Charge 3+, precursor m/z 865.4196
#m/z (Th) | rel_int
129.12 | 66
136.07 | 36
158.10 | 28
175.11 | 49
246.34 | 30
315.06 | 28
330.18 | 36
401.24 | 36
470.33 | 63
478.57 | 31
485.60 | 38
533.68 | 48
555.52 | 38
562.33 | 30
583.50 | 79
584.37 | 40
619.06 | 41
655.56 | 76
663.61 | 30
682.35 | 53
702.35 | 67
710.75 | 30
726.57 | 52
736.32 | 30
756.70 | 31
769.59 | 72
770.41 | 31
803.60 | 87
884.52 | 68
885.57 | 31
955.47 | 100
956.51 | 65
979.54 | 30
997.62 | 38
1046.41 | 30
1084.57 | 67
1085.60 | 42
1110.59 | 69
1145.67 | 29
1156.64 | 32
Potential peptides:
* EAKEHSESVISGANAEADSVLSHAR (confidence 0.99)
Molecular formula: C106H172N34O42
Precursor error: +0.1 ppm
Intensity explained: 57%
Cleavages seen: 11 of 24
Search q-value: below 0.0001
From protein: Cell division initiation protein (MSMEG_2416, A0QV18)
Protein positions: 65-89
Protein's organism: Mycolicibacterium smegmatis
Ions assigned:
- 158.10: y(1)-17
- 175.11: y(1)
- 246.34: y(2)
- 470.33: y(4)
- 478.57: y(9)^2
- 533.68: y(16)^3
- 583.50: y(5)
- 584.37: y(5)+i
- 663.61: b(13)^2
- 682.35: y(6) or b(6)
- 769.59: y(7)
- 770.41: y(7)+i
- 884.52: y(8)
- 885.57: y(8)+i
- 955.47: y(9)
- 956.51: y(9)+i
- 979.54: b(9)-18
- 997.62: b(9) or b(20)-18^2
- 1084.57: y(10)
- 1085.60: y(10)+i
- 1110.59: b(10)

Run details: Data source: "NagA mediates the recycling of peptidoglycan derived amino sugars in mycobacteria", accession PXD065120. The sample is from Mycolicibacterium smegmatis. Recorded for this sample: material: whole cells; medium: Middlebrook 7H9; time: mid-exponential phase (OD600 0.8); genotype: wild type. Proteins were digested with trypsin. What were the spectra measured on? Orbitrap Fusion. Fragments were measured at unit resolution, so match them within 0.5 m/z.